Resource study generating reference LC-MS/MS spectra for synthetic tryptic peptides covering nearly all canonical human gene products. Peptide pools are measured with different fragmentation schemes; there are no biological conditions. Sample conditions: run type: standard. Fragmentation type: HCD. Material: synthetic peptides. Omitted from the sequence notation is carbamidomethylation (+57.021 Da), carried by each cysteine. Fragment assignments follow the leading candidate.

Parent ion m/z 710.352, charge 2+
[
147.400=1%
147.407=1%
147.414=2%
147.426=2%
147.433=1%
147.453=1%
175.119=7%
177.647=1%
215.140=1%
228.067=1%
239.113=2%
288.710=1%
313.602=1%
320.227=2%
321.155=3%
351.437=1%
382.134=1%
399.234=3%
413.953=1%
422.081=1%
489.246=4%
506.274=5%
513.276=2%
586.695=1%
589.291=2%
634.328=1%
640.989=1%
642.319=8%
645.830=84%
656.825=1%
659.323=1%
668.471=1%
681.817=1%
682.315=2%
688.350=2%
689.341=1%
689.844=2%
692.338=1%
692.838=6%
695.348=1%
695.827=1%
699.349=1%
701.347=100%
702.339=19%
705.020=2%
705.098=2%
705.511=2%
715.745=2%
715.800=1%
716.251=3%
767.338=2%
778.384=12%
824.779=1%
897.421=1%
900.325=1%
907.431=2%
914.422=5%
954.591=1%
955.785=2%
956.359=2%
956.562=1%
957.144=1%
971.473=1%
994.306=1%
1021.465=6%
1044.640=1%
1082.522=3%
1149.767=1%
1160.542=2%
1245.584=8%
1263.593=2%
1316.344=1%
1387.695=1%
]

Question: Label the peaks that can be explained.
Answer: 175.119 y1 +R, 506.274 y4 +PAY, 634.328 y5 +Q, 778.384 y7 +GS, 907.431 y8 +E, 1021.465 y9 +N, 589.291 y10 2+ +R, 645.830 y11 2+ +I, 399.234 b3 +EIR, 513.276 b4 +N, 642.319 b5 +E, 699.349 b6 +G, 914.422 b8 +SQ, 1082.522 b10 +PA, 1245.584 b11 +Y, 321.155 y2-NH3, 489.246 y4-NH3, 1160.542 y10-NH3, 682.315 b6-NH3, 215.140 a2, 701.347 precursor-H2O 2+

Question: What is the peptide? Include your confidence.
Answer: EIRNEGSQPAYR
Confidence in the match: 99%